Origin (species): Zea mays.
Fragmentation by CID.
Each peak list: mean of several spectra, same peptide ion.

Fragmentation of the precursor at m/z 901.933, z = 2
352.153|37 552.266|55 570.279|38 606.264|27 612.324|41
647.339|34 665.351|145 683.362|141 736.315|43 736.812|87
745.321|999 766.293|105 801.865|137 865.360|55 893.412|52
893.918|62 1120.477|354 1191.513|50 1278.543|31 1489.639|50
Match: ISIPNSAPSAVC(cam)DDQTK (confidence 99%)
Mods: carbamidomethylation on C12
Elemental formula: C74H123N21O29S
Cleavages seen: 8 of 16
Fragment annotation: 606.264 -> y5, 612.324 -> b6, 665.351 -> b7-H2O, 683.362 -> b7, 736.315 -> y14-H2O 2+, 736.812 -> y14-NH3 2+, 745.321 -> y14 2+, 766.293 -> y6, 801.865 -> y15 2+, 865.360 -> y7, 893.412 -> precursor-NH3 2+, 893.918 -> precursor-NH3 2+ 13C, 1120.477 -> y10, 1191.513 -> y11, 1278.543 -> y12, 1489.639 -> y14